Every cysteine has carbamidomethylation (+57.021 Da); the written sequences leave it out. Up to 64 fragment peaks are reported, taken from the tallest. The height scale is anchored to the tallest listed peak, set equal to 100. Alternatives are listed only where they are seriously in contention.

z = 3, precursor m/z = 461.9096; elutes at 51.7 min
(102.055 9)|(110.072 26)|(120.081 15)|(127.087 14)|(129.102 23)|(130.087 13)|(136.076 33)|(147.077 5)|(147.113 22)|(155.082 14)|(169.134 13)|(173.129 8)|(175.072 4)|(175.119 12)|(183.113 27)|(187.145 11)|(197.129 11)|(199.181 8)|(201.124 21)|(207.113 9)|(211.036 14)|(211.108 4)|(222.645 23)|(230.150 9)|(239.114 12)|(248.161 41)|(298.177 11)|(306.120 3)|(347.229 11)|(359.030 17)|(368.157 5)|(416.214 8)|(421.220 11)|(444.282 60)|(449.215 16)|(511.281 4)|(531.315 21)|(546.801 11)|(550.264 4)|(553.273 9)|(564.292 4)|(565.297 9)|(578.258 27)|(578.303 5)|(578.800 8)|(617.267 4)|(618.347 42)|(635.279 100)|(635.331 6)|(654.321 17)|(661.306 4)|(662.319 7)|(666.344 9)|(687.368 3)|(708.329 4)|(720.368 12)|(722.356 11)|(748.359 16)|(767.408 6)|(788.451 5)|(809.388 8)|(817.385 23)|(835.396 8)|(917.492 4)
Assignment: EVTHQ(deam)GLSSPVTK - 99%
PTMs: deamidation on Q5 | Elemental formula: C59H98N16O22 | Calculated monoisotopic mass: 1382.7042 Da | Mass error: +2.0 ppm | Bond coverage: 9 of 12 | Residues the ladder does not order: E1-V2, T3-H4, G6-L7
Fragment assignments: a1 (102.055), imm H (110.072), y1-H2O (129.102), y1-NH3 (130.087), internal-SS-CO (147.077), y1 (147.113), internal-PV-CO (169.134), internal-SS (175.072), internal-PV (197.129), a2 (201.124), b2-H2O (211.108), y4²⁺ (222.645), y2-H2O (230.150), internal-TH (239.114), y2 (248.161), internal-PVT (298.177), y3 (347.229), internal-THQ(deam) (368.157), y4 (444.282), b4-H2O (449.215), y5 (531.315), b5-H2O (578.258), y11²⁺ (578.303), y6 (618.347), b6-H2O (635.279), b7-H2O (748.359), y8 (788.451), b8-H2O (835.396), y9 (917.492)

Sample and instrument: Sample: Homo sapiens. The sample: material: stimulated saliva; extract: LysC and trypsin digest; method: nano-LC C18 reversed phase, Q Exactive HF, top12 DDA HCD. Fragmentation by HCD.